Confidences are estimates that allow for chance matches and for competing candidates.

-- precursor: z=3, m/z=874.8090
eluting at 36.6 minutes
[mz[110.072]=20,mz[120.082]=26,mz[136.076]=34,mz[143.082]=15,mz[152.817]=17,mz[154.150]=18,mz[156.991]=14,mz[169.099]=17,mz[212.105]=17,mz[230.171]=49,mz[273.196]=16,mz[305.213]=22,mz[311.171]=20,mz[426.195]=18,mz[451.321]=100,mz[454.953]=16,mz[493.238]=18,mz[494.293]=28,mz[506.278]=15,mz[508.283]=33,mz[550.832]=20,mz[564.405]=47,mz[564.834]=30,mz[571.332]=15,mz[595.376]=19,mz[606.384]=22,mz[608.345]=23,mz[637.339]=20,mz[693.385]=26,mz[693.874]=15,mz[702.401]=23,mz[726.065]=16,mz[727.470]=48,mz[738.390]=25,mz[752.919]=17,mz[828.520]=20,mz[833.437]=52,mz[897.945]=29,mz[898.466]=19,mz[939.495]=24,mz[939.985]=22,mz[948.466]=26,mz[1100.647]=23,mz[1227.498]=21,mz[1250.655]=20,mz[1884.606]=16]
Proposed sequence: (tmtpro)-RNPNTQLSTSFDETYIK(tmtpro) 99%
Elemental formula: C103[13C]14H186N26[15N]4O37
Calculated monoisotopic mass: 2621.3946 Da
Intensity explained: 48%
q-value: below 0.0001
Order not shown by the fragments: R1-Q6, T9-D12
Identified fragments: Imm-F (120.082), Imm-Y (136.076), int(NP) (212.105), tag ion (305.213), y(1) (451.321), b(6)^2 (508.283), y(2) (564.405), b(7)^2 (564.834), b(8)^2 (608.345), b(10)-H2O^2 (693.385), b(10)-NH3^2 (693.874), y(3) (727.470), y(4) (828.520), b(12)^2 (833.437), b(13)^2 (897.945), b(14)^2 (948.466)

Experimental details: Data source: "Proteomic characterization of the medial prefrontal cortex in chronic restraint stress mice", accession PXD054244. The biological material was derived from Mus musculus. Sample conditions: material: medial prefrontal cortex. Digestion: trypsin. Instrument = Orbitrap Fusion Lumos.